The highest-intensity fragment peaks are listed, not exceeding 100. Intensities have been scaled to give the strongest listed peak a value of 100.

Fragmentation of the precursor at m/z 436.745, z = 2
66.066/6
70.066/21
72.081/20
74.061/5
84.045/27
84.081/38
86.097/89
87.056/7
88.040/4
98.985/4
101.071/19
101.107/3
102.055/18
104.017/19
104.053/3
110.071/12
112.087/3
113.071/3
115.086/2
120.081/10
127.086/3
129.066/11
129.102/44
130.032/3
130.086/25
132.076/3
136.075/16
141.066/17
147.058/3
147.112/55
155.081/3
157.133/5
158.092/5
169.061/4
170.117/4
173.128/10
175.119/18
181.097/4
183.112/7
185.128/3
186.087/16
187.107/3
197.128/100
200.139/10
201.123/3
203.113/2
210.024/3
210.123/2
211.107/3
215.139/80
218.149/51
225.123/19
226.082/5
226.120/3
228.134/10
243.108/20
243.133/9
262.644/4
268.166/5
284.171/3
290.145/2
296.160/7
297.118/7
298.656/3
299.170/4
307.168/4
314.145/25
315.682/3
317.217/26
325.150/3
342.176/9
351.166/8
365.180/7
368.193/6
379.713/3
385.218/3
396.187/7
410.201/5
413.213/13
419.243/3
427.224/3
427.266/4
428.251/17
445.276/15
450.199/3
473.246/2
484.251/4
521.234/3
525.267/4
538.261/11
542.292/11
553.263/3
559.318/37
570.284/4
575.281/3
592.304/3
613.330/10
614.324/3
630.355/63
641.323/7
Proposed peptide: ELANQVAK 99%
Modifications: none | Molecular formula: C37H65N11O13 | Intensity explained: 66% | Protein: ATP-dependent RNA helicase DDX50 (Ddx50, Q99MJ9) | Location: 219-226 | Organism: Mus musculus | Order not shown by the fragments: E1-L2
Labelled peaks: 72.081 -> immonium V; 84.045 -> immonium E-H2O; 84.081 -> immonium K-NH3; 86.097 -> immonium L/I; 87.056 -> immonium N; 101.071 -> immonium Q; 101.107 -> immonium K; 102.055 -> a1; 129.102 -> y1-H2O; 130.086 -> y1-NH3; 147.112 -> y1; 157.133 -> int(LA-CO); 158.092 -> int(AN-CO); 185.128 -> int(LA); 186.087 -> int(AN); 200.139 -> y2-H2O; 201.123 -> y2-NH3; 215.139 -> a2; 218.149 -> y2; 225.123 -> b2-H2O; 228.134 -> int(QV); 243.108 -> int(NQ); 243.133 -> b2; 296.160 -> b3-H2O; 299.170 -> int(LAN); 307.168 -> y6-NH3++; 314.145 -> int(ANQ); 315.682 -> y6++; 317.217 -> y3; 342.176 -> int(NQV); 410.201 -> b4-H2O; 413.213 -> int(ANQV); 427.266 -> y4-H2O; 428.251 -> y4-NH3; 445.276 -> y4; 538.261 -> b5-H2O; 542.292 -> y5-NH3; 559.318 -> y5; 613.330 -> y6-NH3; 630.355 -> y6

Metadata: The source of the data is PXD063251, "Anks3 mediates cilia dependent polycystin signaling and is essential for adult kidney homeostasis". Species sampled: Mus musculus. Sample conditions: strain: Pkd1 flox/flox; Pax8rtTA; TetOCre; material: primary kidney cell culture; extract: anti-Anks3 immunoprecipitate, 75 kDa gel band. Protease used: trypsin. Tandem mass spectra were obtained on Q Exactive Plus.